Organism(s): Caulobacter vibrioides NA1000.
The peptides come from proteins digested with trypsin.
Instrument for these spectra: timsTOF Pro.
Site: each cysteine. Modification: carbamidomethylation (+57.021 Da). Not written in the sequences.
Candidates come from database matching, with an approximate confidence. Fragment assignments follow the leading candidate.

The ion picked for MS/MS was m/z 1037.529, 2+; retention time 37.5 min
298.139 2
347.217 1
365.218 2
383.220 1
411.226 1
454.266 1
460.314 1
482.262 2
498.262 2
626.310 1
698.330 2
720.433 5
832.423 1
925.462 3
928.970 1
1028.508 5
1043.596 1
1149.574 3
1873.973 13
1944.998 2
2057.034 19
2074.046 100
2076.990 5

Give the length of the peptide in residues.
Residue count: 18.

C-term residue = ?
It is lysine (K).

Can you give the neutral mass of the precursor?
Evaluating 2 × (m/z − 1.00728) gives 2073.043 Da.

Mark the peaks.
y(4) 460.314, y(6) +PY 720.433, y(9) +EYH 1149.574, y(14)²⁺ 832.423, y(16) +PI 1873.973, y(17) +A 1944.998, b(3) +EAP 298.139, b(4) +I 411.226, b(5) +A 482.262, b(7) +TD 698.330, b(9) +QV 925.462, y(16)-NH3²⁺ 928.970, a(5) 454.266, precursor-H2O²⁺ 1028.508, precursor 2074.046

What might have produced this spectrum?
EAPIATDQVEYHPYLSLK
Assignment confidence: 99%

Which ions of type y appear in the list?
y4, y6, y9, y14, y16 and y17.

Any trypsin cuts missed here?
No site was missed.

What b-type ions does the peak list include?
b3, b4, b5, b7 and b9.